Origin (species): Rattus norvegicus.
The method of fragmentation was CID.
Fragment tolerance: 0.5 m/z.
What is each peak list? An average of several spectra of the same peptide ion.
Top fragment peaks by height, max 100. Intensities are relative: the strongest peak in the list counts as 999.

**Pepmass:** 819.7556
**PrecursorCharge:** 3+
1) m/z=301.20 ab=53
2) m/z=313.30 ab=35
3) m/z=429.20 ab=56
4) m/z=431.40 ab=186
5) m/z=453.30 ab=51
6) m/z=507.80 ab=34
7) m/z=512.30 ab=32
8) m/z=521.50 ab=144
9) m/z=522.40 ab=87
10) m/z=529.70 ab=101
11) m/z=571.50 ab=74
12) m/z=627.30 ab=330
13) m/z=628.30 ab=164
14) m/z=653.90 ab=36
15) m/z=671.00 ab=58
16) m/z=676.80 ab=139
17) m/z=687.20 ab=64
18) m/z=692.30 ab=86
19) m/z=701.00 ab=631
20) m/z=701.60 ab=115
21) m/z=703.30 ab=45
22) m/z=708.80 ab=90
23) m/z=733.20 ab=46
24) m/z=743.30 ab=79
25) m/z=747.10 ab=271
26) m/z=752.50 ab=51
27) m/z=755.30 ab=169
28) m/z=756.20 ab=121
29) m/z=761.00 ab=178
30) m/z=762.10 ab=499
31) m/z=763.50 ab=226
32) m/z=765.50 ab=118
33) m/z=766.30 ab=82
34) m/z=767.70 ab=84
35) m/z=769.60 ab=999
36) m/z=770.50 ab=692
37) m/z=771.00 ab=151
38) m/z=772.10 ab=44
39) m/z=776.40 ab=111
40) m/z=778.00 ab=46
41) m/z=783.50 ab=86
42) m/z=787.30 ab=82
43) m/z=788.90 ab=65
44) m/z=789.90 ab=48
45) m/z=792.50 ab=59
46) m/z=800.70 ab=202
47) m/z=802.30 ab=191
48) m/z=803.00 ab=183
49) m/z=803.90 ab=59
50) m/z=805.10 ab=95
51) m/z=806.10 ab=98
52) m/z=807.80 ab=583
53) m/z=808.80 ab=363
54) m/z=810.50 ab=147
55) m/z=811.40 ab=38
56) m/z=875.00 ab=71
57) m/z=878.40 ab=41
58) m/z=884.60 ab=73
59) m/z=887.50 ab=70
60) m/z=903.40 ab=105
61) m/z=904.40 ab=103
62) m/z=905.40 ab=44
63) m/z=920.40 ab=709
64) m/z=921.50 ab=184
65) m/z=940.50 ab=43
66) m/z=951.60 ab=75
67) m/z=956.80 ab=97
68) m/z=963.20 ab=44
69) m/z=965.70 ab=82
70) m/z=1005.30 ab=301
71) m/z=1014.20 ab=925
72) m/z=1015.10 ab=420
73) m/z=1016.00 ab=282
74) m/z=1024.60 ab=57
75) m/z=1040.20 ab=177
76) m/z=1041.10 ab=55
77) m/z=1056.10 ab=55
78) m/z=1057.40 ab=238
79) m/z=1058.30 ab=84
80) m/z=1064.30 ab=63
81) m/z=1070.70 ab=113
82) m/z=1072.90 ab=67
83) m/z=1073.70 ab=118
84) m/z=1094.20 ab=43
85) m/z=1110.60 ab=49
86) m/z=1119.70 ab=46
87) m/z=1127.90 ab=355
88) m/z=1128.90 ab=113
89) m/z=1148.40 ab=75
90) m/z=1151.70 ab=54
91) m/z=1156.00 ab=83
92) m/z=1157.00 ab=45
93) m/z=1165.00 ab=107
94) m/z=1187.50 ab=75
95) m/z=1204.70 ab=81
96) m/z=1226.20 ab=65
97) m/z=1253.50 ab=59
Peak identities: 431.40: y4 | 920.40: y8 | 1057.40: y9 | 1204.70: y10 | 708.80: y12²⁺ | 1072.90: y18²⁺ | 313.30: b2 | 783.50: b6 | 521.50: b8²⁺ | 1253.50: b10 | 627.30: b10²⁺ | 701.00: b11²⁺ | 769.60: b12²⁺ | 875.00: b14²⁺ | 956.80: b15²⁺ | 1014.20: b16²⁺ | 1070.70: b17²⁺ | 1127.90: b18²⁺ | 1156.00: b19²⁺ | 301.20: y3-NH3 | 903.40: y8-NH3 | 921.50: y8+i | 1058.30: y9+i
Interpretation: RRDLEIEEVLFHPNYDINGK 99%
PTMs: none
Formula: C109H169N31O34
Share of listed intensity explained: 39%
Order not fixed by the main ion series: D3-I6, V9-L10, P13-N14